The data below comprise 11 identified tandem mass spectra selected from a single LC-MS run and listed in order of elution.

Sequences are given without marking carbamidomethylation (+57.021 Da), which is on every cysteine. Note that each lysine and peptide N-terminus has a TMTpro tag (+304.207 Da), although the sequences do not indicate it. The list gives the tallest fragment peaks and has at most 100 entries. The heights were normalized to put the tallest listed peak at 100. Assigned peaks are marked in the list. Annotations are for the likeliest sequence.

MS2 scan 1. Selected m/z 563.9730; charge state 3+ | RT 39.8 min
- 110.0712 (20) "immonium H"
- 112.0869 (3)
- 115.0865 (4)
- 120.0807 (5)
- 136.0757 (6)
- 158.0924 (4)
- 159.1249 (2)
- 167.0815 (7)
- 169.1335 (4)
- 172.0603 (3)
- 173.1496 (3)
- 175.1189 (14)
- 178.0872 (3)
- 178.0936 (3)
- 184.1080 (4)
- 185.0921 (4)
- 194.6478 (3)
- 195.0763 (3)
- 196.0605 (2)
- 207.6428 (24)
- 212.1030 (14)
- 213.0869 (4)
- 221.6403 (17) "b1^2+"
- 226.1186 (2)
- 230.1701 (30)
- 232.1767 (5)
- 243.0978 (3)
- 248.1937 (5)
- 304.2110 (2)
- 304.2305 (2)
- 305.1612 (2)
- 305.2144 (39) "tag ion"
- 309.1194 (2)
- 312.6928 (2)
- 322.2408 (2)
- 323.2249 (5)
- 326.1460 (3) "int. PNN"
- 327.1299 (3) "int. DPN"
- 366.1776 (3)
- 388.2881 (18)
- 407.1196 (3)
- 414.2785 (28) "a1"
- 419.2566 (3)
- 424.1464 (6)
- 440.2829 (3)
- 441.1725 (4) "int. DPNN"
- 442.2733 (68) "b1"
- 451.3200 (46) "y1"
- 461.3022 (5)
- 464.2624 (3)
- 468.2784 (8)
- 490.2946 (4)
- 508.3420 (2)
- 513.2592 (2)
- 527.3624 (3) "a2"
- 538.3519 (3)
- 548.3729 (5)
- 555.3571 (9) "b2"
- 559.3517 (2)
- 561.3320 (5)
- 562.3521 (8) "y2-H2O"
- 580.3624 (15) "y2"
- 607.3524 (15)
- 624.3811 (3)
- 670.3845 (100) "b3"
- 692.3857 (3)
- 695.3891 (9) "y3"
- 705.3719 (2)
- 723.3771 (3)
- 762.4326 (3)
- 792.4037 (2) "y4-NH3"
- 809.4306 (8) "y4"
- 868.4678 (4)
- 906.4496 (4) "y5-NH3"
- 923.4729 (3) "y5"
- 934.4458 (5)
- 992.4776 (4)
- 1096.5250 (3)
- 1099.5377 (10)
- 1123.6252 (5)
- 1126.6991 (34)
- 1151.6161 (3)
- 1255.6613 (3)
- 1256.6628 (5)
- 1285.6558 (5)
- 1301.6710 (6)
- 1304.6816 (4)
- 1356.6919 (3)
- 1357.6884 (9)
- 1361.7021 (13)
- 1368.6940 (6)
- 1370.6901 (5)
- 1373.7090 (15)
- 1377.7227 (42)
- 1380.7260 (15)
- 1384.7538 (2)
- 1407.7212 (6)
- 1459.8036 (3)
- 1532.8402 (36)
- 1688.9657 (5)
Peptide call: HLDPNNDEK (99%)
Theoretical neutral mass: 1688.8979 Da | Taxon: Mus musculus | Neutral mass: 1688.897 Da

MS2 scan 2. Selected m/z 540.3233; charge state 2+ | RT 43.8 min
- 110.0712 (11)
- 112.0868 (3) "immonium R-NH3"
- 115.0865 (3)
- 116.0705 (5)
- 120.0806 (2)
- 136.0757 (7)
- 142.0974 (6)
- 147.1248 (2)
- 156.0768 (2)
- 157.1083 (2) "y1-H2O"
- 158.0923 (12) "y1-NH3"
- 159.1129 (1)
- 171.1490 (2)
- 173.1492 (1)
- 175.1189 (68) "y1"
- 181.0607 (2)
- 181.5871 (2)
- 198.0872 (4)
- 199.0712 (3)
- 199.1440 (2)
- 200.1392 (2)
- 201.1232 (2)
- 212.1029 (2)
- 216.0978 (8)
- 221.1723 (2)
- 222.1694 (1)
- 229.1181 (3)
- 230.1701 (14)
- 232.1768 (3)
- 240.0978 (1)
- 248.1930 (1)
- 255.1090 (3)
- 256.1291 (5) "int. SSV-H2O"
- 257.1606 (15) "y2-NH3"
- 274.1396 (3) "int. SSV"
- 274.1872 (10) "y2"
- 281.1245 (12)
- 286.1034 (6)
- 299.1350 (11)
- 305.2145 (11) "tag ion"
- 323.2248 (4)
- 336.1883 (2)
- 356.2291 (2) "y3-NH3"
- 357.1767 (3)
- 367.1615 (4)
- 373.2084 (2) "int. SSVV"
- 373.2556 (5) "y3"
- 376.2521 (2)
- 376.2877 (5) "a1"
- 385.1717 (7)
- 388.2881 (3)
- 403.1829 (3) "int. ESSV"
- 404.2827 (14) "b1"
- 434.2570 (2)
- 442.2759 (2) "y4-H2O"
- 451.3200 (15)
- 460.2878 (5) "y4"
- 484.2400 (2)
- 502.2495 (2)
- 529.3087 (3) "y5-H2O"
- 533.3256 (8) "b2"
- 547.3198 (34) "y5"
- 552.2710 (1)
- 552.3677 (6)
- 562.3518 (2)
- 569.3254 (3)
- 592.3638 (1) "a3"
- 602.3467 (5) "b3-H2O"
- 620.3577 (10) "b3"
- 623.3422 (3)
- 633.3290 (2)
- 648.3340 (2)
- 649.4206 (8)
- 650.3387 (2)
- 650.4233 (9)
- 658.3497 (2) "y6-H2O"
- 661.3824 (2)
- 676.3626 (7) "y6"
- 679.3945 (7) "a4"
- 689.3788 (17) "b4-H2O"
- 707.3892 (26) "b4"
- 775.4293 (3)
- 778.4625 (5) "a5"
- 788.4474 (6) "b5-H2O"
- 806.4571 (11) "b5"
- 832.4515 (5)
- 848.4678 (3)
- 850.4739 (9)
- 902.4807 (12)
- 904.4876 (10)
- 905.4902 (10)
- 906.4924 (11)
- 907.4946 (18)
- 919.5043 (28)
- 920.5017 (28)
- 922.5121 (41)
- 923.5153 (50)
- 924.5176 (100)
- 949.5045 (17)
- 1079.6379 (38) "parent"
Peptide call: VESSVVR (99%)
Theoretical neutral mass: 1078.6307 Da | Taxon: Mus musculus | Neutral mass: 1078.632 Da

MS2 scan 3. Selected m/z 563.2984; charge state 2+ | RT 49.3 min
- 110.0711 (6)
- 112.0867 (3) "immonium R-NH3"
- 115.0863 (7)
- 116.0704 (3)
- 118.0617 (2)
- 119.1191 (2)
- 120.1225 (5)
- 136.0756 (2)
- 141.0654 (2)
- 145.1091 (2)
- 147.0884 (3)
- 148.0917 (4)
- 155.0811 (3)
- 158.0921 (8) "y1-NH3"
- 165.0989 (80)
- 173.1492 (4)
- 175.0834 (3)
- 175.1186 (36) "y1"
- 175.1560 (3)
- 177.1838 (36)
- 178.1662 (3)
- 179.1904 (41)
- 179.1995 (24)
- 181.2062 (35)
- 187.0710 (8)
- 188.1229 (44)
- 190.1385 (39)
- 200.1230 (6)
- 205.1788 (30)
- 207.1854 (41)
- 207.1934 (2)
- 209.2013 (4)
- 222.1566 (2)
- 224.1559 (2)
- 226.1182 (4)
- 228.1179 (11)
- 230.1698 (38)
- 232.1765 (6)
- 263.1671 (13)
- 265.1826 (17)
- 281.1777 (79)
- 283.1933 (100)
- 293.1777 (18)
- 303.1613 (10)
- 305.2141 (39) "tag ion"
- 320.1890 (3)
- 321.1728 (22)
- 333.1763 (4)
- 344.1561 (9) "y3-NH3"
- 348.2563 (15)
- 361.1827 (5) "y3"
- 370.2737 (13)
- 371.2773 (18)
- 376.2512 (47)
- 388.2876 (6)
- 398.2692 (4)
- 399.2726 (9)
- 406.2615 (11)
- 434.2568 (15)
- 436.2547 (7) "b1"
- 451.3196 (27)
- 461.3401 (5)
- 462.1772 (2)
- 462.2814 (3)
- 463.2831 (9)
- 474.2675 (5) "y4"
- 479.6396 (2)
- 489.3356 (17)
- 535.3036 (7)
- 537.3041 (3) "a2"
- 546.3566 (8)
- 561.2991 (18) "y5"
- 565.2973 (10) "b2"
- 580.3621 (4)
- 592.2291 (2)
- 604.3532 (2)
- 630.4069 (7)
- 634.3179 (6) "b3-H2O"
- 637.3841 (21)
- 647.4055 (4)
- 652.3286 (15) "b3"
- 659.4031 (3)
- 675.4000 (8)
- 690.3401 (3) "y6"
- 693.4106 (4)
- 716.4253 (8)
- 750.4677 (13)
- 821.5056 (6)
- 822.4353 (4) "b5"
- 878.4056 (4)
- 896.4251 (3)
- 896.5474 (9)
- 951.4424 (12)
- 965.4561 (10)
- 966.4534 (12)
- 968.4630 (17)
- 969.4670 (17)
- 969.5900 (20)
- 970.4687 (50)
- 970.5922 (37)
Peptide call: MESLGER (90%)
Theoretical neutral mass: 1124.5820 Da | Taxon: Mus musculus | Neutral mass: 1124.582 Da

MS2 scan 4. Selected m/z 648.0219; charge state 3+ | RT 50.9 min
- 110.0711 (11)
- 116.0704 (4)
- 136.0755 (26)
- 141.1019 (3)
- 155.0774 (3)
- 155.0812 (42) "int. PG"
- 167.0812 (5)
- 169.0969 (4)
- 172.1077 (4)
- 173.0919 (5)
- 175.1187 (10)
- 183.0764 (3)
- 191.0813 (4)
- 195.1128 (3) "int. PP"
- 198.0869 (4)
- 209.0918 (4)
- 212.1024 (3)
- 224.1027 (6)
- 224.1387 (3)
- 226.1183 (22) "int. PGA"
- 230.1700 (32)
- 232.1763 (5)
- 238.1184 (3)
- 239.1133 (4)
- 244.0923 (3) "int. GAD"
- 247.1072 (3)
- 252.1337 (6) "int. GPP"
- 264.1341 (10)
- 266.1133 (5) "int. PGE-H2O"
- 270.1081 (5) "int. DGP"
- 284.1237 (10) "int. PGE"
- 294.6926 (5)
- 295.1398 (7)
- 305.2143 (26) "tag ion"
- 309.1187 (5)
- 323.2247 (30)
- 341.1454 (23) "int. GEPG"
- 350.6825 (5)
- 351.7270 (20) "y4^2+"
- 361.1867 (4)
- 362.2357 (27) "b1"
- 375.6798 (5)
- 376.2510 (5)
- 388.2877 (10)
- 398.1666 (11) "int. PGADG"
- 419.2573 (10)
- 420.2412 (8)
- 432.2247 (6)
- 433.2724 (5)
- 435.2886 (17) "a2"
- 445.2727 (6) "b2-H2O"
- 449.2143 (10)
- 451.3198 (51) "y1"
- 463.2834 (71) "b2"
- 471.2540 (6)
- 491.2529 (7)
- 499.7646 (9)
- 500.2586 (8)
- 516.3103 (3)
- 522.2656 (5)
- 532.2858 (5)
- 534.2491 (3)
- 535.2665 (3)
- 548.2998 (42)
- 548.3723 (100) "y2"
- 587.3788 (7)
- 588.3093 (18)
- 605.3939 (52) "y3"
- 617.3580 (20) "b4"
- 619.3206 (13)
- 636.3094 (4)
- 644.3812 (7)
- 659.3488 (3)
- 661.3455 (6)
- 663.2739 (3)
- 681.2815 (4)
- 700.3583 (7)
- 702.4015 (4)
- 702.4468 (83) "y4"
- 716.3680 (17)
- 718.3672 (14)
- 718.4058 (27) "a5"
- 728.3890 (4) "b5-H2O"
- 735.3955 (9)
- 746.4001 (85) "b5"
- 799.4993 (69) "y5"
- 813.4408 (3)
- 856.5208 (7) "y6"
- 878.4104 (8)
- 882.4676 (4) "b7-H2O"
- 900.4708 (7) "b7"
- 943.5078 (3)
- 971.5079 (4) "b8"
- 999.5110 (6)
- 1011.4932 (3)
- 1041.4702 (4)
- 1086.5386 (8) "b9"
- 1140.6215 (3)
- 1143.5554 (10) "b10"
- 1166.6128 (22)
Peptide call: GTPGEPGADGPPGPK (99%)
Theoretical neutral mass: 1941.0453 Da | Taxon: Mus musculus | Neutral mass: 1941.044 Da

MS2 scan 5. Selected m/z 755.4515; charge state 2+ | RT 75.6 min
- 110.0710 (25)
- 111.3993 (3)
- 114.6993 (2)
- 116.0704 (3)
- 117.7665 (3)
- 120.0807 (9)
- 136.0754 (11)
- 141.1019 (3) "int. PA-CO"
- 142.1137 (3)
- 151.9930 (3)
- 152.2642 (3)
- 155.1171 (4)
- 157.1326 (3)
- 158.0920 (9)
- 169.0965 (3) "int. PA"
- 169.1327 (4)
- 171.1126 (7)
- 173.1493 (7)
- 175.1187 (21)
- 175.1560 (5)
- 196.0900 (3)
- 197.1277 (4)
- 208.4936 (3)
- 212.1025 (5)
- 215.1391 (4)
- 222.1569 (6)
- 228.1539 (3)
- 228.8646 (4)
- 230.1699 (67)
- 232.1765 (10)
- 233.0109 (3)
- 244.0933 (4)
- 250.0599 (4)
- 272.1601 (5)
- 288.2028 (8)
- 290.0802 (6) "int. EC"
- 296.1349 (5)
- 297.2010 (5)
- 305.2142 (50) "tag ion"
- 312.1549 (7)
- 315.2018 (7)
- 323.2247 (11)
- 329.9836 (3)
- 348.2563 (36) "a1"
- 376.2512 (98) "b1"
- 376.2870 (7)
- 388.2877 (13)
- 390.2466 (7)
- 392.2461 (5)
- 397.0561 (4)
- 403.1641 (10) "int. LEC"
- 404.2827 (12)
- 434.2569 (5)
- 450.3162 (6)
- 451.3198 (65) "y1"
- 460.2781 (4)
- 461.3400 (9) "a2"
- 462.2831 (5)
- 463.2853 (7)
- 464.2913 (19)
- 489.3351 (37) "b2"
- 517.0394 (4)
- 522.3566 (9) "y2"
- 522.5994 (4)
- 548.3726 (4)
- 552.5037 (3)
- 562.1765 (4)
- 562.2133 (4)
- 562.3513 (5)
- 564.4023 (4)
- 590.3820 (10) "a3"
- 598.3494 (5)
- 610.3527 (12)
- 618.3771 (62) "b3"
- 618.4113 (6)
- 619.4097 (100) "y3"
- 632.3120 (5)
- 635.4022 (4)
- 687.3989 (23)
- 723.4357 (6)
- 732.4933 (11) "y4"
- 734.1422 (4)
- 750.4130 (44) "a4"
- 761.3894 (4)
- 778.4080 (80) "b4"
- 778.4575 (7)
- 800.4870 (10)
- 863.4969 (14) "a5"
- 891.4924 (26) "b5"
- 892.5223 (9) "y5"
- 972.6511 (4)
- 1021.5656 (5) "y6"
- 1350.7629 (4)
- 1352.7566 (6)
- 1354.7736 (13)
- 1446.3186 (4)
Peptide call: ALECLPAK (99%)
Theoretical neutral mass: 1508.8882 Da | Taxon: Mus musculus | Neutral mass: 1508.888 Da

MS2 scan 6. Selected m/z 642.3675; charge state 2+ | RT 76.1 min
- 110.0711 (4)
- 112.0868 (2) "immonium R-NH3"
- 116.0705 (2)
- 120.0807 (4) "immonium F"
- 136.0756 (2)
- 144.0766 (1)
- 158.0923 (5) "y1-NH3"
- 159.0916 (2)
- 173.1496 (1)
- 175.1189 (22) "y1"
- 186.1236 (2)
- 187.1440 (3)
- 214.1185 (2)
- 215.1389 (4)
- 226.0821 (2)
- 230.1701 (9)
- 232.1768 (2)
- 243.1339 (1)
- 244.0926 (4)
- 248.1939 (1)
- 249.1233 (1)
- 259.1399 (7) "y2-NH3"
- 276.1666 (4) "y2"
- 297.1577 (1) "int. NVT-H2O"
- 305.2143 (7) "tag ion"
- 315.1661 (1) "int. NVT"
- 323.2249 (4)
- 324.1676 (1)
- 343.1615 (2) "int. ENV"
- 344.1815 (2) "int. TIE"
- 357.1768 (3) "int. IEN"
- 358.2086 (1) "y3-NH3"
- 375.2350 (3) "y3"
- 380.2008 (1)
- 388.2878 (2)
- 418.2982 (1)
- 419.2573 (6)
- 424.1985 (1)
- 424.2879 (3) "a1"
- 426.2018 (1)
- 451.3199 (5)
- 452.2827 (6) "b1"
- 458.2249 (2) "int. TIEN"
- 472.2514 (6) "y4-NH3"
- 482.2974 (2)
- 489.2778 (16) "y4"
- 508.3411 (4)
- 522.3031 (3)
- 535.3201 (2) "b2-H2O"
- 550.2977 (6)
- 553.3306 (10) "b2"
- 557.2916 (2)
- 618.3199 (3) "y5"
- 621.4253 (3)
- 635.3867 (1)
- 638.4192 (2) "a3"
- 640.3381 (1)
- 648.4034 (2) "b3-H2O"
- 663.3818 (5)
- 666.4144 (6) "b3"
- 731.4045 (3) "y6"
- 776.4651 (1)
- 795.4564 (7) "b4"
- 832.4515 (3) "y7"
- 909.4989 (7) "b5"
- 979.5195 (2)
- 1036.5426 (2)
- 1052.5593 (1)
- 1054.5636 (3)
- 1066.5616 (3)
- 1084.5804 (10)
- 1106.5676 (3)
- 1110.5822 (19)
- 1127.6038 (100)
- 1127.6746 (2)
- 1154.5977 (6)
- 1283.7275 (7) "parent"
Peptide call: FTIENVTR (99%)
Theoretical neutral mass: 1282.7206 Da | Taxon: Mus musculus | Neutral mass: 1282.720 Da

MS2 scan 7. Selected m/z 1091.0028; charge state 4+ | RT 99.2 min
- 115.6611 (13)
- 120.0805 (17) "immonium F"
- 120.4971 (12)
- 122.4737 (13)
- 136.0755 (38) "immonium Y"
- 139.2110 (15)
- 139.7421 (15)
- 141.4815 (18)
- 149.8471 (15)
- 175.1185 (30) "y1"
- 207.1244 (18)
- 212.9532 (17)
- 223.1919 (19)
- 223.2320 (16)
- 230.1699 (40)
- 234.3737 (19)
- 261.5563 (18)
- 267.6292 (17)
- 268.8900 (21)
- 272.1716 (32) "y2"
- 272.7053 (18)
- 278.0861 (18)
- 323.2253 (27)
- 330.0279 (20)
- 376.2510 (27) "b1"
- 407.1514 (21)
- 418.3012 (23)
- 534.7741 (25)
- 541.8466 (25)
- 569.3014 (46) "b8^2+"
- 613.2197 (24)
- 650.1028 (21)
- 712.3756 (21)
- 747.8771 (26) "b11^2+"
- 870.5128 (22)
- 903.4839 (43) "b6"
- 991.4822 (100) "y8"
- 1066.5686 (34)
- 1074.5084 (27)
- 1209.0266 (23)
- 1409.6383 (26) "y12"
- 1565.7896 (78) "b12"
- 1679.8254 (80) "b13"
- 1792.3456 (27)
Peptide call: AAQAQEPHIDEANIVDDFQDYNYGTMEPYQTETPR (90%)
Theoretical neutral mass: 4359.9827 Da | Neutral mass: 4359.982 Da

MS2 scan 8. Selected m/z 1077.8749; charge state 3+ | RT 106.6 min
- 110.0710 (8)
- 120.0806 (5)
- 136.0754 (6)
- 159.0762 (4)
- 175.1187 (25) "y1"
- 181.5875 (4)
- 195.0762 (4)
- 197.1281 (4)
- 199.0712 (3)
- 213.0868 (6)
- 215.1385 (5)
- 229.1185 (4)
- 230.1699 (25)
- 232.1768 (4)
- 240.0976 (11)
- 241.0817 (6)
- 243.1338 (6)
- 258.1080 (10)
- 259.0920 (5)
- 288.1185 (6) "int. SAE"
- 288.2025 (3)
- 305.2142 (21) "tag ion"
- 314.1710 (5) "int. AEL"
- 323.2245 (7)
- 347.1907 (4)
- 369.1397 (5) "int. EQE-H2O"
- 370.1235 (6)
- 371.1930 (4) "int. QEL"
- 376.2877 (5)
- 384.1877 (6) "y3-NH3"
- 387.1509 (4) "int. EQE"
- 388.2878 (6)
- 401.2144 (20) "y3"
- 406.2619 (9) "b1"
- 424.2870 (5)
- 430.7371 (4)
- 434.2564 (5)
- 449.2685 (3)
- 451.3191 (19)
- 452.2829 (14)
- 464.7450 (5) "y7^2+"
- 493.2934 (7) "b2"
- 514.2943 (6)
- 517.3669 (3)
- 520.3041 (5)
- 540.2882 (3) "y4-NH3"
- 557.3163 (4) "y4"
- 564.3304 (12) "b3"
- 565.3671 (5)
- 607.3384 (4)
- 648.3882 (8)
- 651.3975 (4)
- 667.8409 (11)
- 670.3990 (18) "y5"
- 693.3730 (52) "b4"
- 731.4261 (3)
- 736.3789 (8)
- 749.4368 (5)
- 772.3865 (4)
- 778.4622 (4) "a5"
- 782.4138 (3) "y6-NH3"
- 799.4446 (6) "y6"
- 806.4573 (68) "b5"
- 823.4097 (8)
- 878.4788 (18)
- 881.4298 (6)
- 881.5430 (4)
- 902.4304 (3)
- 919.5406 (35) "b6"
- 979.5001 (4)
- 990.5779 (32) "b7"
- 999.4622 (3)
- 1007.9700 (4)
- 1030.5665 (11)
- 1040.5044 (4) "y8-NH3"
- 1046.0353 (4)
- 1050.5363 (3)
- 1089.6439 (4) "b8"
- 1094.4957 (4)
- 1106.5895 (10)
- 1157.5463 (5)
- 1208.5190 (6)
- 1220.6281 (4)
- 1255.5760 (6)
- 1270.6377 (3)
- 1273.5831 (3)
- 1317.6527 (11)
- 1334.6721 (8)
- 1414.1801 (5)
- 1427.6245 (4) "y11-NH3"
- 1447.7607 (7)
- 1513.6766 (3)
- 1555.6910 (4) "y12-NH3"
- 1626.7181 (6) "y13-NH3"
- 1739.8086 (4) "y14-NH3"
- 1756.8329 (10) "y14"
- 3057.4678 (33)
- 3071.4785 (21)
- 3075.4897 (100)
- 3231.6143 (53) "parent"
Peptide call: TSAELLAVEQELAQEEEEEELRPER (99%)
Theoretical neutral mass: 3230.6115 Da | Taxon: Mus musculus | Neutral mass: 3230.603 Da

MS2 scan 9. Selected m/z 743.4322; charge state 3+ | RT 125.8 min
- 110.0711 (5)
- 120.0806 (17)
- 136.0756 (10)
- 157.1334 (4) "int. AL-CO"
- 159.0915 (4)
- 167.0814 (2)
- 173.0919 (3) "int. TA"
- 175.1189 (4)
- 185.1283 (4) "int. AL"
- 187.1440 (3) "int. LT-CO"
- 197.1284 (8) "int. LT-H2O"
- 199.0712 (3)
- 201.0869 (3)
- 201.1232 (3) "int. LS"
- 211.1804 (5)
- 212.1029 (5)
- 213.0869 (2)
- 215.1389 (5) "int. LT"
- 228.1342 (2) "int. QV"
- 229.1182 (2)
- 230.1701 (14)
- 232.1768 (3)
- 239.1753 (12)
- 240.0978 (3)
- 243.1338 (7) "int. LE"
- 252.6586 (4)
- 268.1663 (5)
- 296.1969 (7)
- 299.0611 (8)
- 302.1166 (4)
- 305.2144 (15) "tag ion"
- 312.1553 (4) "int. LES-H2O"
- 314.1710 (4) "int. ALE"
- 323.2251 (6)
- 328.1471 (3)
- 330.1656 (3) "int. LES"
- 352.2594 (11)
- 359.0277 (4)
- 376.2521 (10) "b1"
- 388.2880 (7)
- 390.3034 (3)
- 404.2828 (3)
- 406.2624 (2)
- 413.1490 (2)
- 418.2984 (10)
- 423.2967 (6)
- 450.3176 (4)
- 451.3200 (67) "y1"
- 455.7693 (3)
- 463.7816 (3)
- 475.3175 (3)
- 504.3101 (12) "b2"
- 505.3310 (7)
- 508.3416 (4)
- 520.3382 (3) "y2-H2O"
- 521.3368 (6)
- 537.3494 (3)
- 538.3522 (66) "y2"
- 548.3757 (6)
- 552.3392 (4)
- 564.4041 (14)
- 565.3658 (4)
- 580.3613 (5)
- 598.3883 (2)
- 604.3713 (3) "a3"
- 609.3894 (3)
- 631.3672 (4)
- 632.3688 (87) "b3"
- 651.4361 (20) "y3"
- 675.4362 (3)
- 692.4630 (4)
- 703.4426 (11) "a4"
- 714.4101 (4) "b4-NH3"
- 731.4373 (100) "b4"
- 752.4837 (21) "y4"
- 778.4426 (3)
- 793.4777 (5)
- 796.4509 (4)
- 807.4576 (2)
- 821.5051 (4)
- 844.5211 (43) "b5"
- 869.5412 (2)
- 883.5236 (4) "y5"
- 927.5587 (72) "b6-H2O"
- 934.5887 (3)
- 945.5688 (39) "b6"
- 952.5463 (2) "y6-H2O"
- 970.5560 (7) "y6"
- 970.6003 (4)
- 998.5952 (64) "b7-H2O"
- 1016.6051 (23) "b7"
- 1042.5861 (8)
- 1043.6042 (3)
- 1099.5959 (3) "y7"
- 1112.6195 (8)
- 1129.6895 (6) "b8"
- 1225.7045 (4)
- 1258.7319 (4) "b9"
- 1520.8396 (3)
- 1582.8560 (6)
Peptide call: AQQVLTALESMTLSK (99%)
Theoretical neutral mass: 2227.2743 Da | Taxon: Mus musculus | Neutral mass: 2227.275 Da

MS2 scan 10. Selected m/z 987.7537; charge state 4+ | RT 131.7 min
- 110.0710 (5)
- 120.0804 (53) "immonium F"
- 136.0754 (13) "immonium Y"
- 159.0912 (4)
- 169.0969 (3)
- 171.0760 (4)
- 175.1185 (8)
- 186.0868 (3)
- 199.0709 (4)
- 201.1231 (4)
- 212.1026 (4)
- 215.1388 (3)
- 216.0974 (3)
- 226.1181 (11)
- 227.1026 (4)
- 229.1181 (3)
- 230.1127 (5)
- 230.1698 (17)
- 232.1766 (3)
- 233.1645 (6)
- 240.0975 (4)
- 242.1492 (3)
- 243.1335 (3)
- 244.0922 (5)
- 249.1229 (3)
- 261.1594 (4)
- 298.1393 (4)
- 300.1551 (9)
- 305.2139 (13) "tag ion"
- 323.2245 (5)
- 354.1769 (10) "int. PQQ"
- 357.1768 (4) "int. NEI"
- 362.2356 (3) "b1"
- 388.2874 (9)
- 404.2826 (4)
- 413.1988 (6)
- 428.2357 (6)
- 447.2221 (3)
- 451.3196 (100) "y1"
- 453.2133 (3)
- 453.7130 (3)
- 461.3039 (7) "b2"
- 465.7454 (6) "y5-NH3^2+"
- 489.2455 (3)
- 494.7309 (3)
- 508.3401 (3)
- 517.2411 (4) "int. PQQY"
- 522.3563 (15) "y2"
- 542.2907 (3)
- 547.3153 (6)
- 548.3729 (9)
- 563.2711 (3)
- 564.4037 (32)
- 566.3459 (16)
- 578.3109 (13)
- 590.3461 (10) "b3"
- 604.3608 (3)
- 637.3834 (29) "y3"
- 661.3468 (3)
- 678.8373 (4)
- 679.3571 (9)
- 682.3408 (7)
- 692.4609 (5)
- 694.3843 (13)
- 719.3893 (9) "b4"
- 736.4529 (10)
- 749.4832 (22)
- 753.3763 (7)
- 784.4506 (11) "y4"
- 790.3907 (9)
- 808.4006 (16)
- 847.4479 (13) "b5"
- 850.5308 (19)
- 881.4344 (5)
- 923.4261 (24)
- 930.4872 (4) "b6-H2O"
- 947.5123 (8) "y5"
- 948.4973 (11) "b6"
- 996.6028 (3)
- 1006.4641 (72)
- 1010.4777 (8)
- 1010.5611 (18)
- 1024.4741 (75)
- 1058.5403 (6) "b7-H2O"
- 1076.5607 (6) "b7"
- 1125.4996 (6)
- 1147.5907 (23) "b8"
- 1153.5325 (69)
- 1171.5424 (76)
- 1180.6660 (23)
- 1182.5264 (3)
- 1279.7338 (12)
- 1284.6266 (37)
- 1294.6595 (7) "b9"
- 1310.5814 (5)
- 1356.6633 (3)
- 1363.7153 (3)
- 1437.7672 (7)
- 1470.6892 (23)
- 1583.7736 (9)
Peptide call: GVEEQTQAFFEGFNEILPQQYLQYFDAK (99%)
Theoretical neutral mass: 3946.9915 Da | Taxon: Mus musculus | Neutral mass: 3946.986 Da
Looks chimeric with: M[Oxidation]TEAQEDGQSTSELIGQFGVGFYSAFLVADK (4+, m/z 988.25): 566.35 -> y2, 682.34 -> b3, 736.45 -> y4, 753.38 -> b4, 881.43 -> b5, 996.60 -> y6, 1010.48 -> b6, 1125.50 -> b7, 1182.53 -> b8, 1310.58 -> b9

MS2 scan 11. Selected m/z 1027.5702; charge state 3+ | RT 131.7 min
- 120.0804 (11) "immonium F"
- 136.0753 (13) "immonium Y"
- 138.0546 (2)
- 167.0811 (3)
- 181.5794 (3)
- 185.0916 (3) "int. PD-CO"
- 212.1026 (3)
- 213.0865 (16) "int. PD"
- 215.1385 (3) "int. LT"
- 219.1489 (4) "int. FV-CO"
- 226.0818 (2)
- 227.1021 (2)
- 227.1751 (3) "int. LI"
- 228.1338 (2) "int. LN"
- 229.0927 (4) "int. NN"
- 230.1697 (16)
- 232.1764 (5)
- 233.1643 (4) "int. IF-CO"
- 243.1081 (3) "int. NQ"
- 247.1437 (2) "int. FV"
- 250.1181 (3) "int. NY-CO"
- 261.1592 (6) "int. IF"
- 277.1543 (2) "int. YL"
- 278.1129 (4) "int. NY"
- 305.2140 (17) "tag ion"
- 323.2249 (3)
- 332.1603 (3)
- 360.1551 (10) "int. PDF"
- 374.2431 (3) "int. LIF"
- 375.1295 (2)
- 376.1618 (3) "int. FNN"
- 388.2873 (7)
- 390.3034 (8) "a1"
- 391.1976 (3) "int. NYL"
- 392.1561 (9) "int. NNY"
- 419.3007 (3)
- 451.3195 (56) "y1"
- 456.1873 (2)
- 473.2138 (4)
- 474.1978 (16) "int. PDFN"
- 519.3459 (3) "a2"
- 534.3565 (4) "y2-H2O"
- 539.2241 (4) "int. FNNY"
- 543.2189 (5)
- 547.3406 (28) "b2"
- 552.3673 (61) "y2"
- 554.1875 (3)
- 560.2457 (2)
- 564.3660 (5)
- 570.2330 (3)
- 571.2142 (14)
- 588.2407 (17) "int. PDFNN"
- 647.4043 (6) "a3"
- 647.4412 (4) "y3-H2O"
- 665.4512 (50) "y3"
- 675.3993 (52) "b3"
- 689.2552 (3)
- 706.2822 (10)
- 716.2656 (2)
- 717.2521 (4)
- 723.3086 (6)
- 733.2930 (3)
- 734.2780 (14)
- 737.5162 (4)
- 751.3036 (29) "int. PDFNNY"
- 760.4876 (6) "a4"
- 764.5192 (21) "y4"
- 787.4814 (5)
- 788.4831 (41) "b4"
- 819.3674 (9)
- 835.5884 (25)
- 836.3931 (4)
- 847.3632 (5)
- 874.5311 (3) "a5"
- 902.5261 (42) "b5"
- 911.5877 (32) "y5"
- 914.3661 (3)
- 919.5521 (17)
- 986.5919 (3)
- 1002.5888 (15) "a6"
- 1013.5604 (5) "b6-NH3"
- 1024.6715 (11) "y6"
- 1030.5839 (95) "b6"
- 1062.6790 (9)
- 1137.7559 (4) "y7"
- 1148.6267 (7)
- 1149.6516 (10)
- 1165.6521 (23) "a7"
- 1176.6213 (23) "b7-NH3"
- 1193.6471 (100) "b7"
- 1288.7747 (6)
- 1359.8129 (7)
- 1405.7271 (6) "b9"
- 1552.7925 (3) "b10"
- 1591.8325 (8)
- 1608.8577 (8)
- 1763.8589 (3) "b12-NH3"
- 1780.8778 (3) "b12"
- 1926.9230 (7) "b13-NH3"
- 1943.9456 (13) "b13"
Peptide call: LEQLNQYPDFNNYLIFVLTK (99%)
Theoretical neutral mass: 3079.6880 Da | Taxon: Mus musculus | Neutral mass: 3079.689 Da

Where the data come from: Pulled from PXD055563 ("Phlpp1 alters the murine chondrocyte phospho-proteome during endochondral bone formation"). The sample was prepared from Mus musculus. Recorded for this sample: material: chondrocytes; extract: total protein (unenriched); fraction: 08. Digestion of the proteins employed trypsin. The mass spectrometer used for acquisition was Orbitrap Fusion Lumos.